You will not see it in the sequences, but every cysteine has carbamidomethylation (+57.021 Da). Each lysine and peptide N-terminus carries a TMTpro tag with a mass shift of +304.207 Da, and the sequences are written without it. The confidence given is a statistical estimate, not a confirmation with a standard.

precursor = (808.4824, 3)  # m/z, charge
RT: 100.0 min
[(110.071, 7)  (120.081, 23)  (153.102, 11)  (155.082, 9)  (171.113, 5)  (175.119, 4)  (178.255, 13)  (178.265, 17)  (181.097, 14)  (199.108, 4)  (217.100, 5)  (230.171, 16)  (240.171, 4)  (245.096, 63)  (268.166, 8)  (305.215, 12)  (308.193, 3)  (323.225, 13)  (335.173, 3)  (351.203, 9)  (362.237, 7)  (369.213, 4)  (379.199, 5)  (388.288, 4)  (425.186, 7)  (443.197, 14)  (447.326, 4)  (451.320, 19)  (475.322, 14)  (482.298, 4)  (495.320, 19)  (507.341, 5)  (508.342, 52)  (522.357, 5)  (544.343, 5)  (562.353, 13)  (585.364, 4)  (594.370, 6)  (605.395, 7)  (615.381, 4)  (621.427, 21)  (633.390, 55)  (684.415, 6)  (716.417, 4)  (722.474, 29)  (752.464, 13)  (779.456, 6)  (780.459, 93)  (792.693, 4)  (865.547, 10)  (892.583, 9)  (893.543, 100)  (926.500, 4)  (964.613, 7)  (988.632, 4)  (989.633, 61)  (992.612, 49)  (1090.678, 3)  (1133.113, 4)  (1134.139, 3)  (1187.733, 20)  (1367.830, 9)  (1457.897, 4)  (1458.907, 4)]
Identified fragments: [(451.320, "y1 +K"), (508.342, "y2 +G"), (621.427, "y3 +L"), (722.474, "y4 +T"), (892.583, "y6 +GL"), (989.633, "y7 +P"), (495.320, "y7(2+)"), (1090.678, "y8 +T"), (1187.733, "y9 +P"), (594.370, "y9(2+)"), (716.417, "y11(2+) +PM(+15.99)"), (362.237, "b1 +G"), (475.322, "b2 +I"), (562.353, "b3 +S"), (633.390, "b4 +A"), (780.459, "b5 +F"), (893.543, "b6 +L"), (992.612, "b7 +V"), (585.364, "y9-H2O(2+)"), (1367.830, "y11-CH4SO"), (684.415, "y11-CH4SO(2+)"), (544.343, "b3-H2O"), (615.381, "b4-H2O"), (447.326, "a2"), (605.395, "a4"), (752.464, "a5"), (865.547, "a6"), (964.613, "a7"), (155.082, "internal PG"), (171.113, "internal GL"), (181.097, "internal PT-H2O"), (199.108, "internal PT"), (217.100, "internal PM(+15.99)-CO"), (245.096, "internal PM(+15.99)"), (268.166, "internal PGL"), (369.213, "internal TPGL"), (443.197, "internal PM(+15.99)PT"), (482.298, "internal PGLTL"), (120.081, "immonium F"), (305.215, "cleaved tag")]
Candidate: GISAFLVPM(+15.99)PTPGLTLGK [0.99]
Monoisotopic mass: 2422.4155 Da | Explained intensity: 84% | Cleavages seen: 15 of 17 | Organism: Mus musculus | Stretches of unproven order: P8-M9, G13-L14

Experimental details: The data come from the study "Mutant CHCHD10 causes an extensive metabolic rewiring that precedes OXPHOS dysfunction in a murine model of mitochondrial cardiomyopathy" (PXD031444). Biological source: Mus musculus. The sample: material: heart. Cleaved with trypsin. The peptide ions were fragmented by HCD; the mass spectrometer was Orbitrap Fusion Lumos.